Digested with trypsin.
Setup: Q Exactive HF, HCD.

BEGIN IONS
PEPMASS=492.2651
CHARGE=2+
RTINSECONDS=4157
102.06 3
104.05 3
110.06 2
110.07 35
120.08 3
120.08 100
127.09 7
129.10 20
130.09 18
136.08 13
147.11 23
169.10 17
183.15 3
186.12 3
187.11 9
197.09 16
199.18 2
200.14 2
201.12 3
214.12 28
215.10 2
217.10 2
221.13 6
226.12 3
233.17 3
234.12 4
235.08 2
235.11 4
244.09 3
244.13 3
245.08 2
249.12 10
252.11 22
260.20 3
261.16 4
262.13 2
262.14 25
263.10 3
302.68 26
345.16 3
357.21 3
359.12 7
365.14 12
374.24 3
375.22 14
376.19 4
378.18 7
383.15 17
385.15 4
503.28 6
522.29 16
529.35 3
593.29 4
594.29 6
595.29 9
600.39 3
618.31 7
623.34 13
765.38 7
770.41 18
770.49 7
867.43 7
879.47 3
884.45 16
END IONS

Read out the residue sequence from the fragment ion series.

Precursor: m/z 492.2651; charge: 2+; neutral mass: 982.516 Da.

Reading from the C-terminal end, the y series starts at water plus a proton (19.018):
y1 147.11: +128.09 = K
y2 262.14: +115.03 = D
y3 375.22: +113.08 = L/I
y4 522.29: +147.07 = F
y5 623.34: +101.05 = T
y6 770.41: +147.07 = F
y7 884.45: +114.04 = N
What remains between the final y ion and the whole peptide (MH+)? 99.07 = V

Spectrum assigned to VNFTFLDK (calc. 982.512 Da). Caveat: nothing in these steps tells L from I.

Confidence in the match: 99%
Ion assignments:
y1 +K: 147.11
y2 +D: 262.14
y3 +L: 375.22
y4 +F: 522.29
y5 +T: 623.34
y6 +F: 770.41
y7 +N: 884.45
b2 +VN: 214.12
y1-H2O: 129.10
y1-NH3: 130.09
y2-H2O: 244.13
y3-H2O: 357.21
y7-NH3: 867.43
b2-NH3: 197.09
a2: 186.12
int FT-CO: 221.13
int FL-CO: 233.17
int FT: 249.12
int FL: 261.16
int FLD: 376.19
Imm-F: 120.08